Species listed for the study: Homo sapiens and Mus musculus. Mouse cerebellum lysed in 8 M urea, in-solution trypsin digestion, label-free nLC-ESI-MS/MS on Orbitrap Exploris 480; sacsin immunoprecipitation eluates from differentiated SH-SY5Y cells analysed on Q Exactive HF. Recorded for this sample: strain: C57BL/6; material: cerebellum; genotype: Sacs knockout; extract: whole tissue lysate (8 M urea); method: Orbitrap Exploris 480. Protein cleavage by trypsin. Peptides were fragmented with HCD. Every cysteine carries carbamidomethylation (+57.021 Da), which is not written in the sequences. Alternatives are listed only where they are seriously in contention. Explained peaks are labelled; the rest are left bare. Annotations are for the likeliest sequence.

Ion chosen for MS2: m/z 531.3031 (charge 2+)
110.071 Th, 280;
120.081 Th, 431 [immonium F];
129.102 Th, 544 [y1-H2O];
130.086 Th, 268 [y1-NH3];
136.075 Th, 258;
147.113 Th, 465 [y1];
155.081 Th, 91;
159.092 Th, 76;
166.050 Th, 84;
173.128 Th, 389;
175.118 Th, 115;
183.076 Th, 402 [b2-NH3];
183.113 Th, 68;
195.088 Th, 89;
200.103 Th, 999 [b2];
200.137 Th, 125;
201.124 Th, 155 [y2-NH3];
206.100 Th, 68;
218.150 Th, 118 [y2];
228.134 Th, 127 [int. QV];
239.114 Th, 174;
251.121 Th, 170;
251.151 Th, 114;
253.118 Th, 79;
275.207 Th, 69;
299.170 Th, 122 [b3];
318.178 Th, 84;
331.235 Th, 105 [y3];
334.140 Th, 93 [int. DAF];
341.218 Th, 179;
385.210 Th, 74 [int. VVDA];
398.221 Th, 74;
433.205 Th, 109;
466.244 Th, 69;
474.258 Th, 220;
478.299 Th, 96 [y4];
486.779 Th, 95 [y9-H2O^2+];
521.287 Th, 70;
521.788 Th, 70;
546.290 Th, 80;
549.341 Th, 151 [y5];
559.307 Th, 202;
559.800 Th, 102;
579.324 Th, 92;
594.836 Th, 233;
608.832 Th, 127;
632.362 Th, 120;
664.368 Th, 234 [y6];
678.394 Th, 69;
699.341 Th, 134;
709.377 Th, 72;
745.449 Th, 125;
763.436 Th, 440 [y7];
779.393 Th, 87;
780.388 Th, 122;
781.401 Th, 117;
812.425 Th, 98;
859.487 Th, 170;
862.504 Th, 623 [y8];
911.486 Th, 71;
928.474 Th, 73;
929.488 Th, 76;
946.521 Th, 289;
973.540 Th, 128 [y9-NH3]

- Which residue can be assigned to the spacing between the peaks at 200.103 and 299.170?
  gap=99.067; residue=valine (V); residue mass=99.068

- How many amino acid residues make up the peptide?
  10 residues in total.

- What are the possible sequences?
  AQVVDAFLAK (secure, 99%)